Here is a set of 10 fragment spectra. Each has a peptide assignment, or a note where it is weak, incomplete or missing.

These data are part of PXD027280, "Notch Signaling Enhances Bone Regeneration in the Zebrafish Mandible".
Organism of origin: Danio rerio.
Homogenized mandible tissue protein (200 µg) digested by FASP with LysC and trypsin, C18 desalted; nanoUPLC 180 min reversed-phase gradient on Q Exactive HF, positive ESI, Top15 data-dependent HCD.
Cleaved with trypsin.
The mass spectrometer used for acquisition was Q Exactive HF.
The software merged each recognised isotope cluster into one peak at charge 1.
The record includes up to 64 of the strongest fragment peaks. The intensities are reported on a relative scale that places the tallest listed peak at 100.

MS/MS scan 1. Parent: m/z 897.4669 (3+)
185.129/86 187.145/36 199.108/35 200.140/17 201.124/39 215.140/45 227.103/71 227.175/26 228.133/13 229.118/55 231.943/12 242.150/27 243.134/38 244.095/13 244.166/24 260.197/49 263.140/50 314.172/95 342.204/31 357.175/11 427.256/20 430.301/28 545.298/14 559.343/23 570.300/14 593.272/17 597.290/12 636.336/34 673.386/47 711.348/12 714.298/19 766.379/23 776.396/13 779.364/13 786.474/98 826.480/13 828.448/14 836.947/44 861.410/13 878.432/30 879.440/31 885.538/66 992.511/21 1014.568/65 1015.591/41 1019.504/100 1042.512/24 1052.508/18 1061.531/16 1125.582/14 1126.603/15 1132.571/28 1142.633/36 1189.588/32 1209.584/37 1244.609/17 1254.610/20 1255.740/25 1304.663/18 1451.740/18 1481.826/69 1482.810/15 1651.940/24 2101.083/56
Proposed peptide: ALELYSDNIPAPELQEVLNEGILK with a sodium ion in place of a proton (+21.982 Da); the site is not settled
Estimated confidence: 0.90
Fragment ions: y7 (786.474), b3 (314.172), b2 (185.129), PE internal (227.103), y13 (1481.826), y8 (885.538), y9 (1014.568), y19 (2101.083), EV internal (229.118), y2 (260.197), y6 (673.386), LE-28 internal (215.140), EV-28 internal (201.124), LE internal (243.134), b11 (1209.584), y3^2 (187.145), y10 (1142.633), PE-28 internal (199.108), PAPELQ internal (636.336), EVL internal (342.204), y4 (430.301), y20^2 (1132.571), LQ internal (242.150), IL internal (227.175), y11 (1255.740), y19-17^2 (1042.512), y5 (559.343), b4 (427.256), y22-18^2 (1244.609), NI-28 internal (200.140), NE internal (244.095), NI internal (228.133), PELQE internal (597.290), QEV internal (357.175)

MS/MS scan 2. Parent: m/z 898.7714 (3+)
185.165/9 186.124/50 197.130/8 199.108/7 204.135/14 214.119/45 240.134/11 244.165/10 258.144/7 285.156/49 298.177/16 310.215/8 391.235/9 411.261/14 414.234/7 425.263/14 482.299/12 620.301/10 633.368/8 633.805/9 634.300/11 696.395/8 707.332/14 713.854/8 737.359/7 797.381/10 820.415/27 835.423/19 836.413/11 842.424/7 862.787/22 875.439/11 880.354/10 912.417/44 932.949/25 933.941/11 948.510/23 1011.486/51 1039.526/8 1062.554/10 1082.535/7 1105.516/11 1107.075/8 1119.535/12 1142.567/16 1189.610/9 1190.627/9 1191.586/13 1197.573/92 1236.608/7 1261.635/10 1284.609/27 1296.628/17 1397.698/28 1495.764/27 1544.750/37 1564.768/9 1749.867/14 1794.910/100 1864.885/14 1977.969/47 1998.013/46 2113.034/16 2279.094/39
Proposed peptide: NVAMNSVIN(+0.98)GQSGTEEIISDNPFKK at M+1
Estimated confidence: 0.90
Fragment ions: a2 (186.124), b3 (285.156), y18 (1977.969), b2 (214.119), y17^2 (932.949), y8 (948.510), y7 (835.423), y17 (1864.885), y16 (1749.867), y16^2 (875.439), y10 (1190.627), y14 (1564.768), y5 (633.368), NSVI internal (414.234), y20^2 (1082.535)

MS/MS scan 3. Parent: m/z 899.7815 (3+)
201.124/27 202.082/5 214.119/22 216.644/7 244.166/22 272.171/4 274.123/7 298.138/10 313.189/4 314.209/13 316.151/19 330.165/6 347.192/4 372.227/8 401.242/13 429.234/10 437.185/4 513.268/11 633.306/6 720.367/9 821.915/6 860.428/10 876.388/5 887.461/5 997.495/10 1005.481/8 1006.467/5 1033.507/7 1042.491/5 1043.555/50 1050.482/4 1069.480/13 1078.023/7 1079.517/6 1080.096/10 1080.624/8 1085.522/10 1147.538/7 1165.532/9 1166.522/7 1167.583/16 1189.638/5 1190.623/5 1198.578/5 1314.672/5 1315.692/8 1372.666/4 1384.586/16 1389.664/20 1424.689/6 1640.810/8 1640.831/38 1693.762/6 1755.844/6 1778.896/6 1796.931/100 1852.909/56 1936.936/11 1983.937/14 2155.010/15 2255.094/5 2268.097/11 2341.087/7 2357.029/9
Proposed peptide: VTDILGNMPDPTQFGIHGDVLEAEK at M+1
Estimated confidence: 0.99
Fragment ions: y17 (1852.909), y15 (1640.831), b2 (201.124), b3 (316.151), y11 (1167.583), y20 (2155.010), y18 (1983.937), y20-17^2 (1069.480), a4 (401.242), y21 (2268.097), y8 (860.428), b4 (429.234), b3-18 (298.138), y9 (997.495), y20^2 (1078.023), y3-17 (330.165), y16 (1755.844), y12 (1314.672), y3 (347.192)

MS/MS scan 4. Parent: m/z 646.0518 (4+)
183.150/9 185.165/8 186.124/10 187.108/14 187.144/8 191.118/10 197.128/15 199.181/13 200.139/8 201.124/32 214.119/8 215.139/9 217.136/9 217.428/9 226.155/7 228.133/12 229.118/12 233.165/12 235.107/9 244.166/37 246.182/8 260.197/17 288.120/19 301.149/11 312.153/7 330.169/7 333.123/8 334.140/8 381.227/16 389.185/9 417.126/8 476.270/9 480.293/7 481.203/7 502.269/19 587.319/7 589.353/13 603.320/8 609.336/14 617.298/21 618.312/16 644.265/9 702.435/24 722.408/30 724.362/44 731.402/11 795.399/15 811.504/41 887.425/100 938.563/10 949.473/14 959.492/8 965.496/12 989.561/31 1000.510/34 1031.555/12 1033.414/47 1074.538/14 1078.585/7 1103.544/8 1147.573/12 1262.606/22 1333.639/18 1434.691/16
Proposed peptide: KMEIDN(+0.98)GEDLTADFLYDEVHPK at M+1
Estimated confidence: 0.90
Fragment ions: y7 (887.425), b9 (1033.414), y6 (724.362), y2 (244.166), y8 (1000.510), ID-28 internal (201.124), y10 (1262.606), b5 (617.298), b4 (502.269), TAD internal (288.120), y11 (1333.639), y3 (381.227), y12 (1434.691), LT-18 internal (197.128), y5 (609.336), y9 (1147.573), ID internal (229.118), y3^2 (191.118), LT internal (215.139), b3 (389.185), DN(+0.98)GE internal (417.126), ADF internal (334.140), LT-28 internal (187.144), y2-18 (226.155), y4 (480.293), DEVH internal (481.203)

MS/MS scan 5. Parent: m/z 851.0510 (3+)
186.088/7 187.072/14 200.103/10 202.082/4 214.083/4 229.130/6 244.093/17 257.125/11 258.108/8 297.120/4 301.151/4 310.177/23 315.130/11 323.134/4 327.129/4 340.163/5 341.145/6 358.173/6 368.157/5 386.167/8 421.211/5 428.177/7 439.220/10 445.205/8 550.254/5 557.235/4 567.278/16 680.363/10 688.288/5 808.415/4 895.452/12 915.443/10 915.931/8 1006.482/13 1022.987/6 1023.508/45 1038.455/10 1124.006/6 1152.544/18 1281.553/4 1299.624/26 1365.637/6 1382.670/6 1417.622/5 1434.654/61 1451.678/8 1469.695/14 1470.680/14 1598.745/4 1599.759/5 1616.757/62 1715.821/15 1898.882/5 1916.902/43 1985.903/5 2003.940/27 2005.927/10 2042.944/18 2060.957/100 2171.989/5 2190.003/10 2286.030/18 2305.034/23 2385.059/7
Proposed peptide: AAGGEGSSNVFSM(+57.02)FEQSQIQEYK
Estimated confidence: 0.45
Runners-up: (+57.02)-AAGGEGSSNVFSMFEQSQIQEYK [0.05]
Positional isomers that this scan does not fully resolve.
Fragment ions under the best match: y8 (1023.508), y15-18 (1916.902), y10 (1299.624), y2 (310.177), GGE internal (244.093), y4 (567.278), y8-17 (1006.482), y7 (895.452), AGGE internal (315.130), b4 (257.125), y3 (439.220), y5 (680.363), b3 (200.103), b5 (386.167), AGG internal (186.088), a5 (358.173), a4 (229.130), b5-18 (368.157), y3-18 (421.211), y4-17 (550.254), y6 (808.415), SNV internal (301.151)

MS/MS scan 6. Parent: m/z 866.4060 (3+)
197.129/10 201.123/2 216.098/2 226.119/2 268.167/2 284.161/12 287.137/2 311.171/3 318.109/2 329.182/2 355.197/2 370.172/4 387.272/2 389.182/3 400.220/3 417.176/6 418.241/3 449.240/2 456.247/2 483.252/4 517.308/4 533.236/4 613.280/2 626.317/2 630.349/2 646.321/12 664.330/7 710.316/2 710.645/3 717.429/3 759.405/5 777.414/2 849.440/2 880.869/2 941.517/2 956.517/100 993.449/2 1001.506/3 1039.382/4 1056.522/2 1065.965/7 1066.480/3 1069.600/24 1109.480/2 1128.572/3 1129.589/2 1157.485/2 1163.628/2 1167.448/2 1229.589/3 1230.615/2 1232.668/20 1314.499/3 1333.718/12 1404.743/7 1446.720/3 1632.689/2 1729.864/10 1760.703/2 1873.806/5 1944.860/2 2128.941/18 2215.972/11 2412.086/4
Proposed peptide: AIPVSPSALEDDDDDDSHTVVATAR at M+1
Estimated confidence: 0.90
Fragment ions: y20 (2128.941), y21 (2215.972), y17 (1873.806), y23 (2412.086), y5 (517.308), y7 (717.429), y4 (418.241), y18 (1944.860), y10 (1056.522), y16^2 (880.869), y9 (941.517), y16 (1760.703)

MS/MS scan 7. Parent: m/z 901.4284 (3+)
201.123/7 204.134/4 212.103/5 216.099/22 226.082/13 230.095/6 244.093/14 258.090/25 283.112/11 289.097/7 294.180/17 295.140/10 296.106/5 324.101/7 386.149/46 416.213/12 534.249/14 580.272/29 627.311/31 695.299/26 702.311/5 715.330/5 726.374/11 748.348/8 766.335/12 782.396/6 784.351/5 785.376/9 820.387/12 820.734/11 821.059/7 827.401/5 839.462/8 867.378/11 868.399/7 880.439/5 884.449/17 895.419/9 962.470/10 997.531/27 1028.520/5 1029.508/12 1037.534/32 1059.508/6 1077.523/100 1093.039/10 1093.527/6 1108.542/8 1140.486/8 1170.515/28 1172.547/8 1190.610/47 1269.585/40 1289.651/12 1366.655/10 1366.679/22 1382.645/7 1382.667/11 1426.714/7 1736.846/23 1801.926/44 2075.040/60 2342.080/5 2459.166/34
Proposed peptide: NEPC(+57.02)QPAFGFQHVLPLTAN(+0.98)GNDFK
Estimated confidence: 0.90
Fragment ions: y10 (1077.523), y11 (1190.610), PC(+57.02)Q internal (386.149), b23-18^2 (1269.585), y22 (2459.166), y19^2 (1037.534), y5 (580.272), y6 (695.299), PC(+57.02) internal (258.090), a2 (216.099), y2 (294.180), b2 (244.093), b2-18 (226.082), y12 (1289.651), y7 (766.335), y8 (867.378), y20-17^2 (1093.039), y9-18 (962.470), precursor-18^3 (895.419), y21-18^2 (1172.547), C(+57.02)Q internal (289.097), y13 (1426.714), y10-18 (1059.508), PC(+57.02)-28 internal (230.095), y19-18^2 (1028.520)

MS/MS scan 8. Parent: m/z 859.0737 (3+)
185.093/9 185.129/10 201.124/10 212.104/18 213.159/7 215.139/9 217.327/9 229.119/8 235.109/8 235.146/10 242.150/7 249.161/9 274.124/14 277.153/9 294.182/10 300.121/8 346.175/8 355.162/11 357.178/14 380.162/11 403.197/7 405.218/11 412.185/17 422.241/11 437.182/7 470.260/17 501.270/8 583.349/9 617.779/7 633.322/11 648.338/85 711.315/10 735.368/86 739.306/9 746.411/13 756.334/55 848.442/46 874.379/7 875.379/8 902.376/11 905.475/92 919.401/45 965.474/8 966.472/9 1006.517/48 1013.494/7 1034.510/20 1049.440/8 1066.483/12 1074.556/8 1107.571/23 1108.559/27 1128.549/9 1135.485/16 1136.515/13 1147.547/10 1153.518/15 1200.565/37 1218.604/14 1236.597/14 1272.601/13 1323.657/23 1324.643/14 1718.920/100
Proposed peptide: (+57.02)-GPAEC(+57.02)LAYFSVSETTGLSPEQFK
Estimated confidence: 0.50
Runners-up: GPAE(+57.02)C(+57.02)LAYFSVSETTGLSPEQFK [0.05]
Positional isomers that this scan does not fully resolve.
Fragment ions under the best match: y8 (905.475), y6 (735.368), y5 (648.338), b7 (756.334), y9 (1006.517), y7 (848.442), b8 (919.401), y12 (1323.657), y10 (1107.571), b2 (212.104), b4 (412.185), b10-18 (1135.485), b10 (1153.518), y11-18 (1218.604), C(+57.02)L internal (274.124), y11 (1236.597), b9 (1066.483), PEQ internal (355.162), y3 (422.241), y3-17 (405.218), y2 (294.182), LS internal (201.124), LA internal (185.129), SP internal (185.093), y2-17 (277.153), AY internal (235.109)

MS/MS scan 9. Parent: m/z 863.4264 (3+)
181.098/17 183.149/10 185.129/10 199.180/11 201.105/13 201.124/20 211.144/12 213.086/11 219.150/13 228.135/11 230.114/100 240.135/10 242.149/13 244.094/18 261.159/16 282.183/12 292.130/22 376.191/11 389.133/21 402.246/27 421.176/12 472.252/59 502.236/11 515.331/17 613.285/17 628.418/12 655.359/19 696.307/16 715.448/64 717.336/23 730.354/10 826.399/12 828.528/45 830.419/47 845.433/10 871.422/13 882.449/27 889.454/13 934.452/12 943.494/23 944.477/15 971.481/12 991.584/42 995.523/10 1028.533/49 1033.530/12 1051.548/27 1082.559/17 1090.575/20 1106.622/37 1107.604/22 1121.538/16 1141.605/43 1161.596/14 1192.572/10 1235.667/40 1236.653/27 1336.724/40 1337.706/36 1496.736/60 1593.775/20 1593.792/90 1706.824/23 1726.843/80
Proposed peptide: YQEFQSVNQSLTAFLINMPNNK at M+2
Estimated confidence: 0.70
Runners-up: YQEFQSVN(+0.98)QSLTAFLINMPNNK at M+1 [0.15]
Deamidation and a 13C precursor both add about 1 Da.
Fragment ions under the best match: y4 (472.252), y7 (830.419), y8 (943.494), y6 (717.336), b2 (292.130), y9 (1090.575), b5 (696.307), y2 (261.159), y10 (1161.596), b3 (421.176)

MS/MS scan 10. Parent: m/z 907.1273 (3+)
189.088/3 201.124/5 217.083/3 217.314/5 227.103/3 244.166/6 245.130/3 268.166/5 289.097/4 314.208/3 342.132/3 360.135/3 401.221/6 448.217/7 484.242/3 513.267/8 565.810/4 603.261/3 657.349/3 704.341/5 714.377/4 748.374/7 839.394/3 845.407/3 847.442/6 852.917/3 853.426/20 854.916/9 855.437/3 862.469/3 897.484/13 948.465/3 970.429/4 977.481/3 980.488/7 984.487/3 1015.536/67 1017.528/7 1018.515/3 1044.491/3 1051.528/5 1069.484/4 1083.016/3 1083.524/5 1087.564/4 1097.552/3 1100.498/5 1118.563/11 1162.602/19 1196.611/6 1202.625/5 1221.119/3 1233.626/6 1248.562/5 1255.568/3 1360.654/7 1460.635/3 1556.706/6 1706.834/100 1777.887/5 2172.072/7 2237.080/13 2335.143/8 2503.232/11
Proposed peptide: NTKPPLSDMLVC(+57.02)QAFPAVAQC(+57.02)TLR at M+2
Estimated confidence: 0.90
Fragment ions: y9 (1015.536), b8 (853.426), y10 (1162.602), y6 (748.374), y11 (1233.626), b11 (1196.611), y7 (847.442), PAV internal (268.166), C(+57.02)QA internal (360.135), b10 (1097.552), b9 (984.487)